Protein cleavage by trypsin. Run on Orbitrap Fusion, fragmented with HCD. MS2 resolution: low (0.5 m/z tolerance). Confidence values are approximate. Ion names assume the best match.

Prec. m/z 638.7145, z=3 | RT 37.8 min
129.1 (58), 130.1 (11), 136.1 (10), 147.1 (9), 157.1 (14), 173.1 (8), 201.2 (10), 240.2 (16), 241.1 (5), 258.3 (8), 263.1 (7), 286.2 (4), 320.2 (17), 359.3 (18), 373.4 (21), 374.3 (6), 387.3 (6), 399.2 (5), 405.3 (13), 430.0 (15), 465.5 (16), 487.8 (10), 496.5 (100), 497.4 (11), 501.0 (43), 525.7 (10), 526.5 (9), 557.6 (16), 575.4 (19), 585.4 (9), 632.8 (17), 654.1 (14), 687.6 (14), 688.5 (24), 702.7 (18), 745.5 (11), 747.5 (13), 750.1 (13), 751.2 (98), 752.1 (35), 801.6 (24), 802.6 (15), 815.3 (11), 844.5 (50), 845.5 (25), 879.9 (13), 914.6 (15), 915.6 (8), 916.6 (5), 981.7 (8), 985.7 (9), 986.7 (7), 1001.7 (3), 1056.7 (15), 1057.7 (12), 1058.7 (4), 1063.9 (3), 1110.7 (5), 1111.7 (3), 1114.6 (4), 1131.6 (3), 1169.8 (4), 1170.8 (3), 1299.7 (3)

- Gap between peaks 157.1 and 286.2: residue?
  The spacing of 129.1 matches glutamate (E), whose residue mass is 129.0.

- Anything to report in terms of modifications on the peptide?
  No, none.

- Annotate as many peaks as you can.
  147.1: y(1) +K
575.4: y(6)
688.5: y(7) +L
801.6: y(8) +I
914.6: y(9) +L
985.7: y(10) +A
1056.7: y(11) +A
1169.8: y(12) +L
585.4: y(12)++
654.1: y(13)++ +H
702.7: y(14)++ +P
751.2: y(15)++ +P
815.3: y(16)++ +K
879.9: y(17)++ +E
157.1: b(2) +GV
286.2: b(3) +E
745.5: b(7)
373.4: b(7)++
430.0: b(8)++ +L
465.5: b(9)++ +A
501.0: b(10)++ +A
557.6: b(11)++ +L
258.3: a(3)
129.1: a(2) or y(1)-H2O
632.8: p-H2O+++
802.6: y(8) 13C
915.6: y(9) 13C
986.7: y(10) 13C
1057.7: y(11) 13C
1170.8: y(12) 13C

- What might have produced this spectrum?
  GVEKPPHLAALILARGGSK
ID confidence: 0.99

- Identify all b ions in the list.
  b2, b3, b7, b8, b9, b10 and b11.

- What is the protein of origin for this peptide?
  N-acylneuraminate cytidylyltransferase (CMAS, Q8NFW8), residues 38 to 56.

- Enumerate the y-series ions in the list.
  y1, y6, y7, y8, y9, y10, y11, y12, y13, y14, y15, y16 and y17.

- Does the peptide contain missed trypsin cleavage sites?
  No cut occurred after R15, so the count is 1.